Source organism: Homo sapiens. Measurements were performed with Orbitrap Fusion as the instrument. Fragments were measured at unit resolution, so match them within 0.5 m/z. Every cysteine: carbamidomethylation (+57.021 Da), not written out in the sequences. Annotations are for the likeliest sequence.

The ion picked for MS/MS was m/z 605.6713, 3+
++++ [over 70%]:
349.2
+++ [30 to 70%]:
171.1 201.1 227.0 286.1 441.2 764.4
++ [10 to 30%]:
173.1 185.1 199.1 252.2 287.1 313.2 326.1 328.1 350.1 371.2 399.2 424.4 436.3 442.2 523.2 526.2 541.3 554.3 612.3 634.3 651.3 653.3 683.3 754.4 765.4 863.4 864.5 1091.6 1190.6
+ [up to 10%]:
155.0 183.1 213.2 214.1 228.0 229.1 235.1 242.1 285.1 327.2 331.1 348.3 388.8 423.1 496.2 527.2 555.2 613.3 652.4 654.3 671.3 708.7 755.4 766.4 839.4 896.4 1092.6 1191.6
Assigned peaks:
y1: 155.0
b2: 171.1
y2-NH3: 235.1
y2: 252.2
b3: 286.1
y6(2+): 326.1
y3-H2O: 331.1
y3: 349.2
y3 iso1: 350.1
a4: 371.2
b4: 399.2
y8-H2O(2+): 423.1
y4: 436.3
b5: 496.2
y5: 523.2
b10(2+): 526.2
y6-NH3: 634.3
y6: 651.3
y6 iso1: 652.4
y13(2+): 708.7
y7: 764.4
b8: 839.4
y8: 863.4
y8 iso1: 864.5
y10: 1091.6
y10 iso1: 1092.6
y11: 1190.6
y11 iso1: 1191.6
Shortlist:
1) GLDIPEVDLVIQSSPPK(+8.01) (very high)
Modified residues: a heavy SILAC label on K17
Elemental formula: C75[13C]6H135N17[15N]2O27
Precursor mass error: +0.2 ppm
Bond coverage: 15 of 16
Observed mass: 1813.992 Da
Stretches of unproven order: G1-L2